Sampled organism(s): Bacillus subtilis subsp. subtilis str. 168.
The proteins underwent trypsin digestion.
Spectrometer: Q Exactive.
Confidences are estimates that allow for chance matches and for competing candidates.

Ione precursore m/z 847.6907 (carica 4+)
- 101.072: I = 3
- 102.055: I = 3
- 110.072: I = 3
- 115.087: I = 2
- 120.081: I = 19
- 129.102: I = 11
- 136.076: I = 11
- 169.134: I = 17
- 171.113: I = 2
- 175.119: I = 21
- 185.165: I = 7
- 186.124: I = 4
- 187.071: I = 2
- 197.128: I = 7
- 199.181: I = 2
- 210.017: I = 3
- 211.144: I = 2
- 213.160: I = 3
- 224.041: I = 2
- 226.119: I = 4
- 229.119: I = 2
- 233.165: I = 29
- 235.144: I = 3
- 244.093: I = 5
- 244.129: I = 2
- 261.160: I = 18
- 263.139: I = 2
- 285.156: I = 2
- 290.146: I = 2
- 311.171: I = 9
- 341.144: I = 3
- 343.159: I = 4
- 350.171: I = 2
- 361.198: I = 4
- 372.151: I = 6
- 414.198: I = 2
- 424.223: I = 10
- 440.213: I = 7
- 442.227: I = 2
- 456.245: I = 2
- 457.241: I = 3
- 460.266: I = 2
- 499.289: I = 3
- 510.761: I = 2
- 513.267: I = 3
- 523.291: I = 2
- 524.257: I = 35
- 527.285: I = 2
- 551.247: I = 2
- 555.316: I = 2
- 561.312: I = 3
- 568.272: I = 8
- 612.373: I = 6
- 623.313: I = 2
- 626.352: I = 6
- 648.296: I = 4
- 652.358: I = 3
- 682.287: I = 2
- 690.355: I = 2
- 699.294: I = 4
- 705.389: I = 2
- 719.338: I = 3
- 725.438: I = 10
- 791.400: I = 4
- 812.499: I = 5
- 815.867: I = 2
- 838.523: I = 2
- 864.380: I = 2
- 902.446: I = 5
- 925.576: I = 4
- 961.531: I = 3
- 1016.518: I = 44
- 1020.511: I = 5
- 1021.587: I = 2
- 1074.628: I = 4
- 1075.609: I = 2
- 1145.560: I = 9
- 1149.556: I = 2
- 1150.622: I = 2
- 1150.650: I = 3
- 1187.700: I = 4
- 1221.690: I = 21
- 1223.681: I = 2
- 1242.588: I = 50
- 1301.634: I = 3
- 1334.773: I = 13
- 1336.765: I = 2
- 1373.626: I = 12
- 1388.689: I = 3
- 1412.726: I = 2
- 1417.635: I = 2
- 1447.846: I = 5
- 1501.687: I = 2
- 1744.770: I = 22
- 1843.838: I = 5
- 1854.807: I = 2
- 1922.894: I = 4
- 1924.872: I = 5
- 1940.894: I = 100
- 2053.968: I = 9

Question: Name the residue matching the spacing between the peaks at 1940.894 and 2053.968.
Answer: Measured gap 113.074 versus residue mass 113.084: a match to leucine or isoleucine (L/I).

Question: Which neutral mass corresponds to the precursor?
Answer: Applying (m/z − 1.00728) × 4 yields 3386.734 Da.

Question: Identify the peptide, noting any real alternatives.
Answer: FIYVSLGKIEALLPVNEQMPNESYKPHDR [secure, 99%]

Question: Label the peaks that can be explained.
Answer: Imm-Q (101.07), Imm-E (102.06), Imm-H (110.07), Imm-F (120.08), Imm-Y (136.08), int. PV-CO (169.13), int. LG (171.11), y1 (175.12), int. GK (186.12), int. PV (197.13), int. LP (211.14), a2 (233.17), int. YV-CO (235.14), int. NE (244.09), b2 (261.16), int. YV (263.14), y2 (290.15), int. PVN (311.17), int. PNE (341.14), int. VNE (343.16), int. YVS (350.17), int. NEQ (372.15), b3 (424.22), int. PVNE (440.21), b4 (523.29), y4 (524.26), int. PVNEQ (568.27), y5 (652.36), int. PNESYK (719.34), y13^2 (815.87), y14-NH3^2 (864.38), y7 (902.45), b10 (1150.65), b11 (1221.69), y10 (1242.59), b12 (1334.77), y11 (1373.63), b13 (1447.85), y12 (1501.69), y14 (1744.77), y15 (1843.84), y16-H2O (1922.89), y16 (1940.89), y17 (2053.97)